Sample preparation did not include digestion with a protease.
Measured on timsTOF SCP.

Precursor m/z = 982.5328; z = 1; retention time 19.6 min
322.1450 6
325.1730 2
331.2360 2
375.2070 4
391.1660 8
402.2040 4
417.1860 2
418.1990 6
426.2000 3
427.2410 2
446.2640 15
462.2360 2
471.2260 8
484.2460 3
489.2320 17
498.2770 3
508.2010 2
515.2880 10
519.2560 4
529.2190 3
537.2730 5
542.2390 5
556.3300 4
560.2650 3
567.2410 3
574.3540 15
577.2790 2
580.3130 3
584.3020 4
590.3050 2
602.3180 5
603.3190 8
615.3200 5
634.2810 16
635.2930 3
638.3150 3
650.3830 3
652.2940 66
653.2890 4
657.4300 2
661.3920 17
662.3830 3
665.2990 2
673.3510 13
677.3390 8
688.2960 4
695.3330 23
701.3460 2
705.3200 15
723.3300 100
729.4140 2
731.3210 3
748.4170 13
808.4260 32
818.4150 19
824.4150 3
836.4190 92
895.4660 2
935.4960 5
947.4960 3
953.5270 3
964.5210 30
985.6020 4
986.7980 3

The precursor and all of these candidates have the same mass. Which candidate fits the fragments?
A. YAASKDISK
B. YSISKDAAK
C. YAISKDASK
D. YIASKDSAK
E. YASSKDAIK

Candidate E. Matches among the b and y ions: 2 for A, 1 for B, 2 for C, 1 for D and 10 for E.

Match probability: 0.99
What each peak is: 331.2360 y3+, 446.2640 y4+, 574.3540 y5+, 661.3920 y6+, 748.4170 y7+, 322.1450 b3+, 537.2730 b5+, 652.2940 b6+, 723.3300 b7+, 836.4190 b8+, 556.3300 y5-H2O+, 391.1660 b4-H2O+, 519.2560 b5-H2O+, 634.2810 b6-H2O+, 635.2930 b6-NH3+, 705.3200 b7-H2O+, 818.4150 b8-H2O+, 695.3330 a7+, 808.4260 a8+, 964.5210 precursor-H2O+, 402.2040 int SKDA, 418.1990 int SSKD, 653.2890 b6+ isotope